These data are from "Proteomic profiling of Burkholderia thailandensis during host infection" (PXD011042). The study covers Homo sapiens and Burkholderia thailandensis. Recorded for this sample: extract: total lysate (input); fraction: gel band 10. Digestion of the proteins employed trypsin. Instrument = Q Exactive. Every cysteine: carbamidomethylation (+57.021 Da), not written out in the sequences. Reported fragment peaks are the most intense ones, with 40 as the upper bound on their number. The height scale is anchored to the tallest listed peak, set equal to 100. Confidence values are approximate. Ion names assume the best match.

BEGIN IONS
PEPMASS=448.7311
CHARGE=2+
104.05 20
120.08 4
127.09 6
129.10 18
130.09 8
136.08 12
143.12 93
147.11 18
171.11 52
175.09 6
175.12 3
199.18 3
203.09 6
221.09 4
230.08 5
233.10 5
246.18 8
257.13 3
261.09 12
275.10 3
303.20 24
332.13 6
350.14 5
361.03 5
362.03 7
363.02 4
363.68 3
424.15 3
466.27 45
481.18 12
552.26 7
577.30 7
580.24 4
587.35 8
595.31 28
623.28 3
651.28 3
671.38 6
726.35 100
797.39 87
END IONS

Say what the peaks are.
147.11 y1 | 246.18 y2 | 303.20 y3 | 466.27 y4 | 595.31 y5 | 726.35 y6 | 363.68 y6^2+ | 797.39 y7 | 171.11 b2 | 651.28 b6 | 129.10 y1-H2O | 130.09 y1-NH3 | 577.30 y5-H2O | 143.12 a2 | 623.28 a6 | 175.09 int(AM-CO) | 203.09 int(AM) | 221.09 int(YG) | 233.10 int(ME-CO) | 261.09 int(ME) | 332.13 int(AME) | 350.14 int(EYG) | 424.15 int(MEY) | 481.18 int(MEYG) | 104.05 imm. M | 136.08 imm. Y

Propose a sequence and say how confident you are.
1. VAMEYGVK (high)